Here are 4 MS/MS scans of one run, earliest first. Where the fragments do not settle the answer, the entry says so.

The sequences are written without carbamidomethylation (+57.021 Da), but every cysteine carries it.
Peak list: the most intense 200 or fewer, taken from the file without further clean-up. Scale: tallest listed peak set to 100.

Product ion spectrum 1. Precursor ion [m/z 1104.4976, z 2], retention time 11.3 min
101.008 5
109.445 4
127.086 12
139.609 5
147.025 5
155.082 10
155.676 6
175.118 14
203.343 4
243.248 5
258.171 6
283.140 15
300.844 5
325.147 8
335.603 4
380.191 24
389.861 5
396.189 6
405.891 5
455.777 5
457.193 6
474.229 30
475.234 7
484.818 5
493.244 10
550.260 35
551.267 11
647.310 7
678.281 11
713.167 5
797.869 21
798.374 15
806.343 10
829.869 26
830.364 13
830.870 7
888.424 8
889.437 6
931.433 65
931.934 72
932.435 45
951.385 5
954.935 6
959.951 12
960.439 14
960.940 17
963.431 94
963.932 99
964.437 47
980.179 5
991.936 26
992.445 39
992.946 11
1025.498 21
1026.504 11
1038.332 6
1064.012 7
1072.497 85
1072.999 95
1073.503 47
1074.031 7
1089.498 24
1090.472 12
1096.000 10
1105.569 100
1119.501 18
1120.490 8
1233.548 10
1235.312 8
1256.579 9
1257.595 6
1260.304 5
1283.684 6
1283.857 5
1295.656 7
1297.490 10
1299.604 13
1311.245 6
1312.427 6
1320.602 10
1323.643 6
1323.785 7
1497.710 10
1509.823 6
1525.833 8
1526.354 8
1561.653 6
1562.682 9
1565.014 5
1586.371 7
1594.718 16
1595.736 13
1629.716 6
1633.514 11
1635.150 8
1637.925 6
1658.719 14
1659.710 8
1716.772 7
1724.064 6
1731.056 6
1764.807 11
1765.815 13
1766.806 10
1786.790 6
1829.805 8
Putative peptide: GPAGPP[Oxidation]GPP[Oxidation]GASGSP[Oxidation]GLQGM[Oxidation]P[Oxidation]GER [70%]
What each peak is: 175.12 [y1+]; 474.23 [y4+]; 678.28 [y6+]; 806.34 [y7+]; 1089.50 [y10+]; 1233.55 [y12+]; 1320.60 [y13+]; 1658.72 [y17+]; 829.87 [y17++]; 963.43 [y20++]; 991.94 [y21++]; 155.08 [b2+]; 283.14 [b4+]; 380.19 [b5+]; 493.24 [b6+]; 550.26 [b7+]; 647.31 [b8+]; 888.42 [b11+]; 1119.50 [b14+]; 1025.50 [y10-CH4SO+]; 1256.58 [y13-CH4SO+]; 797.87 [y17-CH4SO++]; 1764.81 [y19-CH4SO+]; 931.43 [y20-CH4SO++]; 954.94 [y20-NH3++]; 959.95 [y21-CH4SO++]; 1716.77 [b20-H2O+]; 1829.81 [b21-H2O+]; 127.09 [a2+]; 1072.50 [p-CH4SO++]; 1096.00 [p-NH3++]; 325.15 [internal-GPP[Oxidation]G]; 475.23 [y4+ isotope]; 551.27 [b7+ isotope]; 798.37 [y17-CH4SO++ isotope]; 830.36 [y17++ isotope]; 830.87 [y17++ 2nd isotope]; 931.93 [y20-CH4SO++ isotope]; 932.44 [y20-CH4SO++ 2nd isotope]; 963.93 [y20++ isotope]; 964.44 [y20++ 2nd isotope]; 992.45 [y21++ isotope]; 992.95 [y21++ 2nd isotope]; 1026.50 [y10-CH4SO+ isotope]; 1073.00 [p-CH4SO++ isotope]; 1073.50 [p-CH4SO++ 2nd isotope]; 1659.71 [y17+ isotope]; 1765.82 [y19-CH4SO+ isotope]; 1766.81 [y19-CH4SO+ 2nd isotope]

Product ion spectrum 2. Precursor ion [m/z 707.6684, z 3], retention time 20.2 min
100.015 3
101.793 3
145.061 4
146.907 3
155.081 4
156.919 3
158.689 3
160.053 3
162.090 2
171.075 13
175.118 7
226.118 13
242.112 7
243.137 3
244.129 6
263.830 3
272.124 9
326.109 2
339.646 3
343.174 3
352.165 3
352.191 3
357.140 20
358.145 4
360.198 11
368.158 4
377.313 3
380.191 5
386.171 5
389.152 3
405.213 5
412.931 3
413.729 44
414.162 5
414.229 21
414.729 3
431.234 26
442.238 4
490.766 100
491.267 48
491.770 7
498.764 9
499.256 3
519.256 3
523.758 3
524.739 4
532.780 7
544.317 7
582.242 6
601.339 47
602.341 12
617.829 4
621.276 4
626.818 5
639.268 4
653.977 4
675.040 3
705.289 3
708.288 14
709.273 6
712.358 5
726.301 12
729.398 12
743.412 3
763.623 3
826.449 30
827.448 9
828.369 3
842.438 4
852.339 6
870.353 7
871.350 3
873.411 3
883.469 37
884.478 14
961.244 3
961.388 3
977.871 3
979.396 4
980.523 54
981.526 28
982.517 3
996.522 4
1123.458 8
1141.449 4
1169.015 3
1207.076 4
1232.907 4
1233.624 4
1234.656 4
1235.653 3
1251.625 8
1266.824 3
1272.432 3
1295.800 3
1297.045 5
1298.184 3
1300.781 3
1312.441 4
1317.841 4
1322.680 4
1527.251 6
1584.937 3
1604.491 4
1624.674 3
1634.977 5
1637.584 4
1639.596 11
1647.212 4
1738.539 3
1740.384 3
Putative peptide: GSP[Oxidation]GADGP[Oxidation]AGAP[Oxidation]GTPGPQGIAGQR [45%]
What each peak is: 175.12 [y1+]; 360.20 [y3+]; 431.23 [y4+]; 544.32 [y5+]; 601.34 [y6+]; 729.40 [y7+]; 826.45 [y8+]; 413.73 [y8++]; 883.47 [y9+]; 442.24 [y9++]; 980.52 [y10+]; 490.77 [y10++]; 1251.63 [y13+]; 1322.68 [y14+]; 145.06 [b2+]; 386.17 [b5+]; 870.35 [b11+]; 343.17 [y3-NH3+]; 405.21 [y8-NH3++]; 532.78 [y11-NH3++]; 1233.62 [y13-H2O+]; 368.16 [b5-H2O+]; 852.34 [b11-H2O+]; 1123.46 [b14-H2O+]; 155.08 [internal-PG]; 171.08 [internal-P[Oxidation]G]; 226.12 [internal-PQ]; 242.11 [internal-P[Oxidation]GA]; 272.12 [internal-P[Oxidation]GT]; 357.14 [internal-P[Oxidation]GAD]; 380.19 [internal-PGPQ]; 414.16 [internal-P[Oxidation]GADG]; 358.15 [internal-P[Oxidation]GAD isotope]; 414.23 [y8++ isotope]; 414.73 [y8++ 2nd isotope]; 491.27 [y10++ isotope]; 491.77 [y10++ 2nd isotope]; 602.34 [y6+ isotope]; 827.45 [y8+ isotope]; 871.35 [b11+ isotope]; 884.48 [y9+ isotope]; 981.53 [y10+ isotope]

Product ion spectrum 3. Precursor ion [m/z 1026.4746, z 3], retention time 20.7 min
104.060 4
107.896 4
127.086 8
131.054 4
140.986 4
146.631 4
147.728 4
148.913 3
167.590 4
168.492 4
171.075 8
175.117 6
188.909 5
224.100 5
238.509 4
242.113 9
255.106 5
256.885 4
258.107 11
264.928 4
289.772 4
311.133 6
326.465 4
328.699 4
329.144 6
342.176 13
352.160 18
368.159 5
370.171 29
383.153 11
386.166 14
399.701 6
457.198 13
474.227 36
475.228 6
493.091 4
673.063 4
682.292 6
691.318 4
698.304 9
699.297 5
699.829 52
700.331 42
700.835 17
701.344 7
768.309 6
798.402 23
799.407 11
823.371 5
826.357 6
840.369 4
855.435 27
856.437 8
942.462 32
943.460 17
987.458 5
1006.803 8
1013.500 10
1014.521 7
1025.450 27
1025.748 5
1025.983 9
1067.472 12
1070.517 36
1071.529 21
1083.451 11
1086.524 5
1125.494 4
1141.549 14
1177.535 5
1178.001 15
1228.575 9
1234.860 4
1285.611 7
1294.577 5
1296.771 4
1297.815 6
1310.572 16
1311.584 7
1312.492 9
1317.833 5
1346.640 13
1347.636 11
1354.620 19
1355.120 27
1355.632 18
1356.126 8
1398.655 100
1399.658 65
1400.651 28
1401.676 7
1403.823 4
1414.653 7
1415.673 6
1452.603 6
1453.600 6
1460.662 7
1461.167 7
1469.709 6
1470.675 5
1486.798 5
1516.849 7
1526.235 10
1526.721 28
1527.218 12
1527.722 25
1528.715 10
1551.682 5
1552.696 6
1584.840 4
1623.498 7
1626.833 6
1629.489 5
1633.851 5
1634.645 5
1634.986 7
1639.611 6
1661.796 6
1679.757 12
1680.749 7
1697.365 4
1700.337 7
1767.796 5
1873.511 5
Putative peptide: GPSGAP[Oxidation]GP[Oxidation]DGNKGEAGAVGAP[Oxidation]GSAGASGPGGLP[Oxidation]GER [60%]; GP[Oxidation]SGAP[Oxidation]GPDGNKGEAGAVGAP[Oxidation]GSAGASGPGGLP[Oxidation]GER [10%]
The peaks do not settle the modification site.
What each peak is (best match): 175.12 [y1+]; 474.23 [y4+]; 798.40 [y8+]; 399.70 [y8++]; 855.44 [y9+]; 942.46 [y10+]; 1013.50 [y11+]; 1070.52 [y12+]; 1141.55 [y13+]; 1228.58 [y14+]; 1285.61 [y15+]; 1398.66 [y16+]; 699.83 [y16++]; 1469.71 [y17+]; 1526.72 [y18+]; 1354.62 [y31++]; 242.11 [b3+]; 370.17 [b5+]; 768.31 [b9+]; 1067.47 [b12+]; 1452.60 [b17+]; 1551.68 [b18+]; 1679.76 [b20+]; 840.37 [b20++]; 457.20 [y4-NH3+]; 342.18 [y7-H2O++]; 691.32 [y16-NH3++]; 224.10 [b3-H2O+]; 352.16 [b5-H2O+]; 682.29 [b16-H2O++]; 127.09 [a2+]; 171.08 [internal-P[Oxidation]G]; 258.11 [internal-GEA]; 329.14 [internal-SGAP[Oxidation]]; 386.17 [internal-P[Oxidation]GSAG]; 475.23 [y4+ isotope]; 700.33 [y16++ isotope]; 700.84 [y16++ 2nd isotope]; 799.41 [y8+ isotope]; 856.44 [y9+ isotope]; 943.46 [y10+ isotope]; 1071.53 [y12+ isotope]; 1355.12 [y31++ isotope]; 1355.63 [y31++ 2nd isotope]; 1356.13 [y31++ 3rd isotope]; 1399.66 [y16+ isotope]; 1400.65 [y16+ 2nd isotope]; 1453.60 [b17+ isotope]; 1527.72 [y18+ isotope]; 1528.72 [y18+ 2nd isotope]; 1552.70 [b18+ isotope]; 1680.75 [b20+ isotope]

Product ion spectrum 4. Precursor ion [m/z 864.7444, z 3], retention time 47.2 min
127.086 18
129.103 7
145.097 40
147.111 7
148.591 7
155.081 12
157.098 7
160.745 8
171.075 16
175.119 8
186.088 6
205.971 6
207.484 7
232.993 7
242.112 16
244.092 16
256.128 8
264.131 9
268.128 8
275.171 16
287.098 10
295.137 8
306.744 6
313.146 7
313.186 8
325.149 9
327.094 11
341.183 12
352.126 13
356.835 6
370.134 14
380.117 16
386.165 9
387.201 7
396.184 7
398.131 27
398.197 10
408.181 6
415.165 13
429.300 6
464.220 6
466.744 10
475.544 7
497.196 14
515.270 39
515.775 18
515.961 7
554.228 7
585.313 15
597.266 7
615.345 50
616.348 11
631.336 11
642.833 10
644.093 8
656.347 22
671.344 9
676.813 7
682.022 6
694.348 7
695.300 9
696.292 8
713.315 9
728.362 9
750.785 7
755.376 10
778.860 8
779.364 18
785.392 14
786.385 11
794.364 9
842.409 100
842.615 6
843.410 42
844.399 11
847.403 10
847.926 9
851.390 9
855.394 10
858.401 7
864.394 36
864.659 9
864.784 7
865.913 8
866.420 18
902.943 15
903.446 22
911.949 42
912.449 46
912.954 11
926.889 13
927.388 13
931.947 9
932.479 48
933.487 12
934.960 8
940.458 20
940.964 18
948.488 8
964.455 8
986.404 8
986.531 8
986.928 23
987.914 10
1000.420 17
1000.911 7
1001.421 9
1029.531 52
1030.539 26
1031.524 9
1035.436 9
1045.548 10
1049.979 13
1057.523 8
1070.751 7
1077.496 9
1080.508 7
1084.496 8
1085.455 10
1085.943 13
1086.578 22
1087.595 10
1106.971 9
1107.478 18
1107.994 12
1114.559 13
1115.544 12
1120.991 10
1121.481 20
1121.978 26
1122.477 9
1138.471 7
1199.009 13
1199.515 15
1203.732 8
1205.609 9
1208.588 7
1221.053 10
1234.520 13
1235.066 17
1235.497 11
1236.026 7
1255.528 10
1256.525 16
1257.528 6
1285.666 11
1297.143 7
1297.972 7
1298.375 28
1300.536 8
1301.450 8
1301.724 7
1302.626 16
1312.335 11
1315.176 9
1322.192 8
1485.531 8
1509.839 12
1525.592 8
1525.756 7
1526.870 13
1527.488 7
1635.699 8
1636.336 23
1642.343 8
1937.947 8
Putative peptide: GNDGAVGAAGP[Oxidation]P[Oxidation]GPTGPTGPP[Oxidation]GFP[Oxidation]GAVGAK [25%]; GNDGAVGAAGPP[Oxidation]GP[Oxidation]TGPTGPP[Oxidation]GFP[Oxidation]GAVGAK [15%]
The peaks do not settle the modification site.
What each peak is (best match): 147.11 [y1+]; 275.17 [y3+]; 615.35 [y7+]; 932.48 [y10+]; 466.74 [y10++]; 1029.53 [y11+]; 515.27 [y11++]; 642.83 [y14++]; 671.34 [y15++]; 911.95 [y20++]; 940.46 [y21++]; 287.10 [b3+]; 713.32 [b9+]; 129.10 [y1-H2O+]; 902.94 [y20-H2O++]; 903.45 [y20-NH3++]; 931.95 [y21-NH3++]; 327.09 [b4-NH3+]; 398.13 [b5-NH3+]; 497.20 [b6-NH3+]; 695.30 [b9-H2O+]; 696.29 [b9-NH3+]; 1035.44 [b13-H2O+]; 1234.52 [b15-NH3+]; 242.11 [internal-AGP[Oxidation]]; 244.09 [internal-DGA]; 256.13 [internal-GPT]; 268.13 [internal-P[Oxidation]GP]; 325.15 [internal-GPP[Oxidation]G]; 341.18 [internal-P[Oxidation]GAV]; 515.78 [y11++ isotope]; 616.35 [y7+ isotope]; 912.45 [y20++ isotope]; 912.95 [y20++ 2nd isotope]; 933.49 [y10+ isotope]; 940.96 [y21++ isotope]; 1030.54 [y11+ isotope]

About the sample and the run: enzyme=trypsin. Instrument: LTQ Orbitrap Velos.